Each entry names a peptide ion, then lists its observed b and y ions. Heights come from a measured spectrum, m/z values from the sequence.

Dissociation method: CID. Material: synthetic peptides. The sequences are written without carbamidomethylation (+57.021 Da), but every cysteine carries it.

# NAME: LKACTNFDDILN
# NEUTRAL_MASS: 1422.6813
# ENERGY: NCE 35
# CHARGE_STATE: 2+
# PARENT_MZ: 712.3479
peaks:
242.186	8 b2
246.145	25 y2
313.223	2 b3
359.229	2 y3
418.210	1 b7^2+
473.254	6 b4
474.256	5 y4
533.237	5 b9^2+
574.302	8 b5
589.283	5 y5
589.779	44 b10^2+
646.321	42 b11^2+
688.345	11 b6
736.351	7 y6
835.413	17 b7
850.394	7 y7
950.440	12 b8
951.442	10 y8
1065.467	22 b9
1111.472	2 y9
1178.551	100 b10
1182.510	10 y10
1291.635	40 b11

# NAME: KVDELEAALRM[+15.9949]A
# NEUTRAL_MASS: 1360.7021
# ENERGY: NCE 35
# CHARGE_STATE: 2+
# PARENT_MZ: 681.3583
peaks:
228.171	7 b2
237.090	6 y2
343.198	26 b3
389.200	1 y7^2+
393.191	27 y3
393.206	27 b7^2+
472.240	12 b4
485.266	1 b9^2+
506.276	36 y4
510.263	1 y9^2+
563.317	53 b10^2+
577.313	49 y5
585.324	35 b5
617.311	3 y11^2+
636.834	34 b11^2+
648.350	86 y6
714.367	49 b6
777.392	100 y7
785.404	27 b7
856.441	31 b8
890.476	61 y8
969.525	35 b9
1019.519	54 y9
1125.626	21 b10
1134.546	95 y10
1233.614	48 y11
1272.662	1 b11

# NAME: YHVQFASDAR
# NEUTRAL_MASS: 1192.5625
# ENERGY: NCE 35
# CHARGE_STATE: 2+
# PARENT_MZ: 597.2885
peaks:
175.119	1 y1
246.156	32 y2
260.130	1 y5^2+
301.130	59 b2
338.166	1 b5^2+
361.183	3 y3
373.685	1 b6^2+
397.693	1 y7^2+
400.198	39 b3
417.201	1 b7^2+
447.227	1 y8^2+
448.215	7 y4
510.233	1 b9^2+
515.757	29 y9^2+
519.252	13 y5
528.257	10 b4
666.321	23 y6
675.325	9 b5
746.362	8 b6
794.379	57 y7
833.394	3 b7
893.448	100 y8
948.421	44 b8
1019.458	2 b9
1030.506	1 y9

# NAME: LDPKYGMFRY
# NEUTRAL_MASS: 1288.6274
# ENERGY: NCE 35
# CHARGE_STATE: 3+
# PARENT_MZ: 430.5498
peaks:
169.595	1 y2^2+
182.081	1 y1
229.118	13 b2
243.129	1 y3^2+
308.649	1 y4^2+
309.168	1 b5^2+
326.171	1 b3
337.160	1 y5^2+
338.182	1 y2
403.199	1 b7^2+
418.692	1 y6^2+
476.733	1 b8^2+
482.739	1 y7^2+
485.251	1 y3
531.266	100 y8^2+
554.784	1 b9^2+
588.779	4 y9^2+
616.291	1 y4
617.329	1 b5
673.313	1 y5
674.351	1 b6
805.391	1 b7
836.376	1 y6

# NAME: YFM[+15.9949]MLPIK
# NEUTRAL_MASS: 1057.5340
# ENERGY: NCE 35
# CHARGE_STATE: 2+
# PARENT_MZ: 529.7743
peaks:
260.197	2 y2
301.191	1 y5^2+
311.139	23 b2
357.250	48 y3
374.708	7 y6^2+
448.243	13 y7^2+
458.174	19 b3
470.334	13 y4
589.215	8 b4
601.374	37 y5
702.299	31 b5
748.410	100 y6
799.352	2 b6
895.478	10 y7
912.436	10 b7

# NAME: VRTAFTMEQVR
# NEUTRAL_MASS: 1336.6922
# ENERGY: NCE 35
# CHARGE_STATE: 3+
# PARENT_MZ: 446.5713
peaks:
137.597	1 y2^2+
175.119	34 y1
179.116	1 b3^2+
201.627	4 y3^2+
214.634	1 b4^2+
256.177	2 b2
266.148	7 y4^2+
274.187	20 y2
288.169	3 b5^2+
331.668	45 y5^2+
338.692	24 b6^2+
357.224	18 b3
382.192	28 y6^2+
402.246	42 y3
404.213	35 b7^2+
428.262	15 b4
455.726	3 y7^2+
468.734	15 b8^2+
491.245	4 y8^2+
531.289	100 y4
532.763	38 b9^2+
541.769	2 y9^2+
575.330	23 b5
582.298	15 b10^2+
619.819	1 y10^2+
662.329	27 y5
676.378	32 b6
763.377	4 y6
807.418	8 b7
936.461	1 b8
1064.519	1 b9
1082.530	1 y9

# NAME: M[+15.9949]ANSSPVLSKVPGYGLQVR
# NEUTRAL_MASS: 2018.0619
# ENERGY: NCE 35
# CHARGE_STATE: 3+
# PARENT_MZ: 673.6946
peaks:
219.080	6 b2
258.169	1 y4^2+
274.187	1 y2
333.123	4 b3
368.211	1 y6^2+
396.722	1 y7^2+
402.246	3 y3
420.155	3 b4
445.248	32 y8^2+
494.782	6 y9^2+
507.187	8 b5
515.330	2 y4
516.263	10 b10^2+
558.830	5 y10^2+
565.797	25 b11^2+
572.352	7 y5
602.346	10 y11^2+
604.240	1 b6
614.324	2 b12^2+
642.834	2 b13^2+
658.888	4 y12^2+
703.308	2 b7
708.422	2 y13^2+
724.366	1 b14^2+
735.415	5 y6
752.877	2 b15^2+
756.948	50 y14^2+
792.436	6 y7
800.464	21 y15^2+
809.419	1 b16^2+
816.392	5 b8
843.981	34 y16^2+
873.448	1 b17^2+
889.489	100 y8
903.424	7 b9
922.982	1 b18^2+
988.557	6 y9
1031.519	5 b10
1116.652	1 y10
1130.587	10 b11
1203.684	1 y11
1284.662	1 b13
1316.769	1 y12
1447.725	1 b14
1512.890	1 y14